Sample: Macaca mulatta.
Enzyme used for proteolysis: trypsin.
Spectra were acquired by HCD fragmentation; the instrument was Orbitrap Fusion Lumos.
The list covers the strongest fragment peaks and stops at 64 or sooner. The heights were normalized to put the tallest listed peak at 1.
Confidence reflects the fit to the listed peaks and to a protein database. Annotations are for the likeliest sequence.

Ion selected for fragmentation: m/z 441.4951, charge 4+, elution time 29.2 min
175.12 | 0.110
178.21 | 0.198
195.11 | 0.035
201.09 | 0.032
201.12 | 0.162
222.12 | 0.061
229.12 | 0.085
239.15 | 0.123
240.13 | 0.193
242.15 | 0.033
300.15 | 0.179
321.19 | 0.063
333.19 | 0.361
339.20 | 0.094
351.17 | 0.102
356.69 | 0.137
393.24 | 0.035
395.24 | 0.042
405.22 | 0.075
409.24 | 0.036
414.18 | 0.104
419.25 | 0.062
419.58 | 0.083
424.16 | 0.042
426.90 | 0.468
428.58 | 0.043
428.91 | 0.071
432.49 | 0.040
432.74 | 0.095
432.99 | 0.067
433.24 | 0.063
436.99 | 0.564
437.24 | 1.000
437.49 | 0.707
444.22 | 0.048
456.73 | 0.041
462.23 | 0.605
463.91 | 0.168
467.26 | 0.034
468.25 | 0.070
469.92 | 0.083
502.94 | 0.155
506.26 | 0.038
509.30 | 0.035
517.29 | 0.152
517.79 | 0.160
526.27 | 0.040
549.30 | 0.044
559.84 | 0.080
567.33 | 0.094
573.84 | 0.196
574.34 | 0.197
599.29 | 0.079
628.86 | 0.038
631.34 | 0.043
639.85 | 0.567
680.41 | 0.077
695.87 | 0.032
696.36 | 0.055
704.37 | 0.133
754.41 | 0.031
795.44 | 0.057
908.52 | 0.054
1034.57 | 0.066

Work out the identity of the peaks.
175.12 is y1 +R; 333.19 is y3 +GT; 462.23 is y4 +E; 599.29 is y5 +H; 300.15 is y5++; 356.69 is y6++ +L; 456.73 is y8++ +AE; 639.85 is y11++ +PLR; 426.90 is y11+++; 704.37 is y12++ +E; 469.92 is y12+++; 502.94 is y13+++ +V; 444.22 is y4-H2O; 526.27 is y9-NH3++; 631.34 is y11-NH3++; 239.15 is b2-H2O; 240.13 is b2-NH3; 339.20 is b3-NH3; 467.26 is b4-H2O; 468.25 is b4-NH3; 1034.57 is b9-NH3; 517.29 is b9-H2O++; 573.84 is b10-H2O++; 436.99 is prec-H2O++++; 437.24 is prec-NH3++++; 201.09 is AE internal; 201.12 is VE-CO internal; 229.12 is VE internal; 567.33 is PLRAE internal; 680.41 is PLRAEL internal; 437.49 is prec-NH3++++ M+1; 517.79 is b9-H2O++ M+1; 574.34 is b10-H2O++ M+1

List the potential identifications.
{"QKVEPLRAELHEGTR": 0.99}

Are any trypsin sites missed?
Total missed: 2 (after K2 and R7).

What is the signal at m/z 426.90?
At m/z 426.90: y11+++, corresponding to the last 11 residues (PLRAELHEGTR), charge 3+.

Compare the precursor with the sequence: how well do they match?
The calculated value is m/z 441.4944, and the resulting error is +1.5 ppm.

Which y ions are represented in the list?
y1, y3, y4, y5, y6, y8, y11, y12 and y13.